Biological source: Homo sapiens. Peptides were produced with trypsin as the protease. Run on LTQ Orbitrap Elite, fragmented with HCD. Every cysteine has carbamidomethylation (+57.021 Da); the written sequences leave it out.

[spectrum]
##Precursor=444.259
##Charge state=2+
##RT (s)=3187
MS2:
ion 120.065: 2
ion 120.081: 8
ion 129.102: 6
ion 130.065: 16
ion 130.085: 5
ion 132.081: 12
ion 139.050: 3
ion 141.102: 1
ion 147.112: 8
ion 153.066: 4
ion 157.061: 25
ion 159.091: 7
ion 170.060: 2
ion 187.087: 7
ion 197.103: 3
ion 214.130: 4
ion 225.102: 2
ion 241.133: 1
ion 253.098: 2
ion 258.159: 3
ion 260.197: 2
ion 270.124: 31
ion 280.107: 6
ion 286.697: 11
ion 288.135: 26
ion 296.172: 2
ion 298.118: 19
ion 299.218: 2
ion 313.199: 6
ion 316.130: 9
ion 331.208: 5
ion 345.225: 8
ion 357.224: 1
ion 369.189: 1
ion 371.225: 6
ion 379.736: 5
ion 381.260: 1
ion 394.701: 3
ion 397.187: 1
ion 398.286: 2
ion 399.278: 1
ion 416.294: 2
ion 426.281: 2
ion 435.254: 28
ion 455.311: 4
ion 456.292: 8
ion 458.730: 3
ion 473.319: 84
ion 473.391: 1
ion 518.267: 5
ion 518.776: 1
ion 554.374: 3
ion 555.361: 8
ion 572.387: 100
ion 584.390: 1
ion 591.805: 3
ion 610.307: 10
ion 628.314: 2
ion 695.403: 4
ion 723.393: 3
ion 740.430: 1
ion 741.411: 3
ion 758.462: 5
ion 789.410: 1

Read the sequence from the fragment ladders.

Given a precursor m/z of 444.259 and a charge of 2+, the neutral mass equals 886.503 Da.

For the y series, read from the C-terminus and start from water plus a proton (19.018):
y1 147.112: +128.094 = K
y2 260.197: +113.085 = L/I
y3 416.294: +156.097 = R
y4 473.319: +57.025 = G
y5 572.387: +99.068 = V
y6 758.462: +186.075 = W
The last y ion falls 129.05 short of MH+, which corresponds to E

b series, read from the N-terminus, starting from a proton (1.007):
b2 316.130: +315.123 = a gap (could be E + W, in either order)
b? 628.314: +312.184 = a mass that would fit R + R
b? 741.411: +113.097 = L/I
Last b ion to whole peptide (MH+, less water): 128.09 = K

EWVGRIK, calculated mass 886.502 Da, is the peptide that was matched. The steps do not tell L from I, so the letters chosen there are not shown by the ladders.

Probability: 99%
Annotated peaks: [(129.102, "y1-H2O"), (130.085, "y1-NH3"), (147.112, "y1"), (159.091, "imm W"), (214.130, "int GR"), (260.197, "y2"), (286.697, "y5(2+)"), (288.135, "a2"), (298.118, "b2-H2O"), (313.199, "int VGR"), (316.130, "b2"), (371.225, "y6-NH3(2+)"), (379.736, "y6(2+)"), (397.187, "b3-H2O"), (398.286, "y3-H2O"), (399.278, "y3-NH3"), (416.294, "y3"), (426.281, "int VGRI"), (435.254, "prec-H2O(2+)"), (455.311, "y4-H2O"), (456.292, "y4-NH3"), (473.319, "y4"), (555.361, "y5-NH3"), (572.387, "y5"), (610.307, "b5-H2O"), (628.314, "b5"), (723.393, "b6-H2O"), (741.411, "b6"), (758.462, "y6")]